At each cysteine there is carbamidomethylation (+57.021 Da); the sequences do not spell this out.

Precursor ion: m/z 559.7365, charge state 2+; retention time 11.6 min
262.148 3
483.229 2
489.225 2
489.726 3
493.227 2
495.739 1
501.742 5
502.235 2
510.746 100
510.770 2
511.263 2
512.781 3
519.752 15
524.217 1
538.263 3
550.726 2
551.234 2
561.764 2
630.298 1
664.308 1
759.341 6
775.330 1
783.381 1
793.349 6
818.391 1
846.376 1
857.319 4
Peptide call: AREGS[+79.9663]FESR - 0.99
Mods: phosphorylation on S5
Calculated mass: 1117.4554 Da
Precursor error: +2.8 ppm
Intensity explained: 75%
Backbone bonds with an ion: 3 of 8
Source protein: 1-phosphatidylinositol 4,5-bisphosphate phosphodiesterase gamma-1 (PLCG1, P19174)
Residues: 1244-1252
Species: Homo sapiens
Observed mass: 1117.458 Da
What each peak is:
510.75,precursor-H3PO4 2+
759.34,b7-H3PO4
793.35,y7-H3PO4
857.32,b7
262.15,y2
538.26,y4
550.73,precursor-H2O 2+
483.23,b5-H3PO4
630.30,b6-H3PO4
664.31,y6-H3PO4
524.22,y8 2+
846.38,b8-H3PO4

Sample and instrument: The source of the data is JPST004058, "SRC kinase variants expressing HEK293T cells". The biological material was derived from Homo sapiens. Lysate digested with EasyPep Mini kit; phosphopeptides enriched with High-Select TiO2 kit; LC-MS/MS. Sample details: strain: HEK293T; material: cell lysate; extract: TiO2 phosphopeptide enrichment. The digest was prepared with trypsin.